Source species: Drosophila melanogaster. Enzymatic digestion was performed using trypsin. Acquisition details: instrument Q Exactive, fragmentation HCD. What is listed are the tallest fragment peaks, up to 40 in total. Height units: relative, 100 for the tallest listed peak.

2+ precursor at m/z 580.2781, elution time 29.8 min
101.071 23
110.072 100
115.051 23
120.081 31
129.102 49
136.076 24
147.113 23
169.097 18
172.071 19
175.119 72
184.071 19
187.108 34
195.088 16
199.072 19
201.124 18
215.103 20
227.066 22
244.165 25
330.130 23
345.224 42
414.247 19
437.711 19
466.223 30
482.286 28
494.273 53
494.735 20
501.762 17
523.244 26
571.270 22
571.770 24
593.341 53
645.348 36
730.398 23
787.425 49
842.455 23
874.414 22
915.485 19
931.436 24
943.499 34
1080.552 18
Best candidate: [Acetyl]-DSQGHVFATR - probable, 85%
Modified residues: acetylation on the N-terminus
Formula: C49H74N16O17
Calculated mass: 1158.5418 Da
Error: -0.1 ppm
Share of listed intensity explained: 44%
Cleavages seen: 7 of 9
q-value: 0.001
Protein: Small ribosomal subunit protein eS4 (RpS4, P41042)
Position in protein: 212-221
Measured neutral mass: 1158.542 Da
Order not shown by the fragments: F7-T9
Labelled peaks:
y1: 175.119
y4: 494.273
y5: 593.341
y6: 730.398
y7: 787.425
y8: 915.485
y9^2: 501.762
b2-18: 227.066
precursor-18^2: 571.270
precursor-17^2: 571.770
internal GH: 195.088
imm Q: 101.071
imm H: 110.072
imm F: 120.081